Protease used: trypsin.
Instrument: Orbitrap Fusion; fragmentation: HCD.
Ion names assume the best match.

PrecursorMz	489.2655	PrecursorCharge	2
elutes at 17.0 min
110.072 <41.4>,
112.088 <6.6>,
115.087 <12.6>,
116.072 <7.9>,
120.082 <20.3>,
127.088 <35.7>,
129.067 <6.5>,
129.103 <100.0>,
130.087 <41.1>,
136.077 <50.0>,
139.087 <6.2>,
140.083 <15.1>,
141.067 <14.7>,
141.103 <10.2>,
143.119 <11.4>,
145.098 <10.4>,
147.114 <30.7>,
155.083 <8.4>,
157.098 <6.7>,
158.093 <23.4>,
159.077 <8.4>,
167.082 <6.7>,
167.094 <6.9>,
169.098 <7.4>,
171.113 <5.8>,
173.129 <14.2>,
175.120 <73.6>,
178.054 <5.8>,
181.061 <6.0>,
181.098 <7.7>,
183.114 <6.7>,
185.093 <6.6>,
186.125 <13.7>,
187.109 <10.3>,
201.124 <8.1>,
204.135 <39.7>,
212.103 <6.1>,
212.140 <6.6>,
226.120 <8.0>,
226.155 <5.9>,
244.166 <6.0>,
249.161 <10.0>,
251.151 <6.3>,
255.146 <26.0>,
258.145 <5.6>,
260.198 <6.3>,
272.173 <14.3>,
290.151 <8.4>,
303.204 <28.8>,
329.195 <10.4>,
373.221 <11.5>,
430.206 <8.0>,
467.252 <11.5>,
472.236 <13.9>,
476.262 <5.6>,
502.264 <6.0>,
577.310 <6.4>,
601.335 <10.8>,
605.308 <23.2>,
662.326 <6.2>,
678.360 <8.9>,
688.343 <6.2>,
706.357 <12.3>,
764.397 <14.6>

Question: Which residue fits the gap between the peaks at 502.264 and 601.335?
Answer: The separation is 99.071, consistent with valine (V) at residue mass 99.068.

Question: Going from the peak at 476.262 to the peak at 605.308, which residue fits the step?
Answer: The two peaks differ by 129.046; this matches glutamate (E), residue mass 129.043.

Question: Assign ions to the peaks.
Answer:
m/z 175.120: y1+ +R
m/z 272.173: y2+ +P
m/z 373.221: y3+ +T
m/z 502.264: y4+ +E
m/z 601.335: y5+ +V
m/z 764.397: y6+ +Y
m/z 476.262: b3+ +(cam)-RYV
m/z 605.308: b4+ +E
m/z 706.357: b5+ +T
m/z 158.093: y1-NH3+
m/z 255.146: y2-NH3+
m/z 688.343: b5-H2O+
m/z 577.310: a4+
m/z 678.360: a5+
m/z 112.088: imm(R-NH3)
m/z 136.077: imm(Y)

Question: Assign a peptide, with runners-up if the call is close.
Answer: (cam)-RYVETPR (0.85); alternatively anything else (0.15)

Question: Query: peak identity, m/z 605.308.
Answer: Identity of m/z 605.308: b4+ - the first 4 residues (RYVE), charge 1+.